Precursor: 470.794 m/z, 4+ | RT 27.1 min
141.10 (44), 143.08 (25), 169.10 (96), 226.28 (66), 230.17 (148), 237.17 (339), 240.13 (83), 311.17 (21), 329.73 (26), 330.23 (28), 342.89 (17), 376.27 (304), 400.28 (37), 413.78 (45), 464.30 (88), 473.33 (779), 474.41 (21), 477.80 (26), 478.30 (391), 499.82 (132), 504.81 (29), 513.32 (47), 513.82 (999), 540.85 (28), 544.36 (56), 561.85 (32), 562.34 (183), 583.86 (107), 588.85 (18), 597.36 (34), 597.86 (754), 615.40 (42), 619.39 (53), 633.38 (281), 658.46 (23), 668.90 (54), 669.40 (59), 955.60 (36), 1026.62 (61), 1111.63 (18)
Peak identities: y1 (376.27); y2 (473.33); y2 2+ (237.17); y3 (544.36); y4 (615.40); b2 (658.46); b2 2+ (329.73); b4 2+ (413.78); b5 (955.60); b5 2+ (478.30); b6 (1026.62); b6 2+ (513.82); b7 2+ (562.34); b8 2+ (597.86); b9 2+ (633.38); b10 2+ (668.90); b6-H2O 2+ (504.81); int. PA-CO (141.10); int. AA (143.08); int. PA (169.10); int. APA (240.13); int. APAA (311.17); whole tag (230.17); b10 2+ isotope (669.40)
Potential peptides:
  (tmt)-AK(tmt)PAEAPAAAAPK(tmt), probability 0.99
Modifications: a TMT 6/10/11-plex tag on the N-terminus, a TMT 6/10/11-plex tag on K2 and a TMT 6/10/11-plex tag on K13
Chemical formula: C77[13C]12H149N18[15N]3O22
Calculated mass: 1879.1500 Da
Share of listed intensity explained: 87%
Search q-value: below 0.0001
From protein: Dihydrolipoyllysine-residue succinyltransferase component of 2-oxoglutarate dehydrogenase complex, mitochondrial (DLST, P36957)
Taxon: Homo sapiens
Neutral mass: 1879.147 Da

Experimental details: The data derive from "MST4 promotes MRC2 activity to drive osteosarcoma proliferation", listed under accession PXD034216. Species of origin: Homo sapiens. Experimental condition: strain: SaOS-2; material: osteosarcoma cells; tmt mix: MST4 overexpression and empty vector control, three replicates each. Protein cleavage by trypsin. Fragmentation by HCD; spectra measured on Orbitrap Fusion.